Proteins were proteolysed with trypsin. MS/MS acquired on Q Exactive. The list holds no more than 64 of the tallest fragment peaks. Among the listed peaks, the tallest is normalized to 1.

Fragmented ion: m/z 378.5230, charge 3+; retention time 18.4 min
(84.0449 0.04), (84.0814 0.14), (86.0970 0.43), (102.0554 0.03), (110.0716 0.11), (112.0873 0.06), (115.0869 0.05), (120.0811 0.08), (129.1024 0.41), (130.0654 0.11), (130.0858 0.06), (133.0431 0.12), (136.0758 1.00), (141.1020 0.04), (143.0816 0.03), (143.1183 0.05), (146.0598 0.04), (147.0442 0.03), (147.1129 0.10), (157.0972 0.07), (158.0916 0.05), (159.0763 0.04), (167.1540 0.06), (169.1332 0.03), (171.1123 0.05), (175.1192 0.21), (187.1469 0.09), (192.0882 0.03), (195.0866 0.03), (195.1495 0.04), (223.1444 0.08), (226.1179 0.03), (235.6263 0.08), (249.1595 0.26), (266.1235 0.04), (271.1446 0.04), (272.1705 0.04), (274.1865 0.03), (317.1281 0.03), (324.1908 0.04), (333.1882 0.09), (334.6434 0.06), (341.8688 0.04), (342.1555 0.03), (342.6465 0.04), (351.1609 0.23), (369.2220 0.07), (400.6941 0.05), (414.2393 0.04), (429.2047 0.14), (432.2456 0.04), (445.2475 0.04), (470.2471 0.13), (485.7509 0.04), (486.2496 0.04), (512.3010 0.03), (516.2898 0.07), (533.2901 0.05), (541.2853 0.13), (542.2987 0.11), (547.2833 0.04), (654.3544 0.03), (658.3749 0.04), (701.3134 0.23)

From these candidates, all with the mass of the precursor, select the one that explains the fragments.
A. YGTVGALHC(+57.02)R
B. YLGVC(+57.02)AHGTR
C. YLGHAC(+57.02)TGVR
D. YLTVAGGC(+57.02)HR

It's B: YLGVC(+57.02)AHGTR.

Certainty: confident, 99%
Ion assignments: immonium L/I = 86.0970 | immonium H = 110.0716 | immonium R-NH3 = 112.0873 | int. GV-CO = 129.1024 | immonium C(cam) = 133.0431 | immonium Y = 136.0758 | int. LG-CO = 143.1183 | int. GV = 157.0972 | y1-NH3 = 158.0916 | int. GT = 159.0763 | int. LG = 171.1123 | y1 = 175.1192 | int. HG = 195.0866 | y4^2 = 235.6263 | a2 = 249.1595 | int. AHG = 266.1235 | y5^2 = 271.1446 | int. GVC(+57.02) = 317.1281 | y3 = 333.1882 | y6-H2O^2 = 342.1555 | y6-NH3^2 = 342.6465 | y6^2 = 351.1609 | y7^2 = 400.6941 | y8^2 = 429.2047 | y4 = 470.2471 | y9^2 = 485.7509 | y9^2 isotope = 486.2496 | y5 = 541.2853 | y6 = 701.3134